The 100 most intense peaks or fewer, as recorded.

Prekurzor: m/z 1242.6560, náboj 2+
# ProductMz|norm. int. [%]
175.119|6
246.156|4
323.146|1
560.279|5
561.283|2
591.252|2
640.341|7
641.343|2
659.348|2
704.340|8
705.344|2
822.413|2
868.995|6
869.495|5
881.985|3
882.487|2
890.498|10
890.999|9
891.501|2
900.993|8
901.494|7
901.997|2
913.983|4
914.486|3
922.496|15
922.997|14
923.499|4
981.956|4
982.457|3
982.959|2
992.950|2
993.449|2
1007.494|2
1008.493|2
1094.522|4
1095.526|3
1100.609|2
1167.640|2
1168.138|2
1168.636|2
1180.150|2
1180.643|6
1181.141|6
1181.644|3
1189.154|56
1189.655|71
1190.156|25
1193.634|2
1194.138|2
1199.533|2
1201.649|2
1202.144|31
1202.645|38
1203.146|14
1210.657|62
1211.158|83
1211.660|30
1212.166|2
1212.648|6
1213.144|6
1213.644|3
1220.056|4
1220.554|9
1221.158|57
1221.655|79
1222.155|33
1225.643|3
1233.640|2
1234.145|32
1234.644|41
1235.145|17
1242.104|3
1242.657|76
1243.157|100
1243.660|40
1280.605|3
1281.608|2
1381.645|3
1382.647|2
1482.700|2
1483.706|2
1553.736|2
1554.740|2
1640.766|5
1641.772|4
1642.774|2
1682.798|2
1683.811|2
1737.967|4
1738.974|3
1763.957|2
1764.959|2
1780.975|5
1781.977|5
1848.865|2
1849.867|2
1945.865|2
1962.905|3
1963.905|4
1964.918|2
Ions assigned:
precursor++ isotope 1243.157
precursor-CH4SO++ isotope 1211.158
precursor++ 1242.657
precursor-CH4SO++ 1210.657
precursor-NH3++ isotope 1234.644
precursor++ 2nd isotope 1243.660
precursor-NH3++ 1234.145
precursor-CH4SO++ 2nd isotope 1211.660
precursor-NH3++ 2nd isotope 1235.145
y15++ 922.496
y15++ isotope 922.997
y15-CH4SO++ 890.498
y15-CH4SO++ isotope 890.999
y6 704.340
y6-CH4SO 640.341
y1 175.119
b15 1780.975
b15 isotope 1781.977
y15-NH3++ 913.983
y15++ 2nd isotope 923.499
y15-NH3++ isotope 914.486
b15-H2O++ 881.985
precursor-CH4SO++ 3rd isotope 1212.166
y15-CH4SO++ 2nd isotope 891.501
b15-H2O++ isotope 882.487
b15-NH3 1763.957
y6 isotope 705.344
y6-CH4SO isotope 641.343
b15-NH3 isotope 1764.959
precursor-H2O++ 1233.640
Rank 1: LQQVGDKPRPK[+43.0058]TLFEPGEM[+15.9949]VR 40%
Neutral mass: 2483.297 Da

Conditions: Enzyme used for proteolysis: trypsin. These are HCD spectra acquired on Q Exactive HF.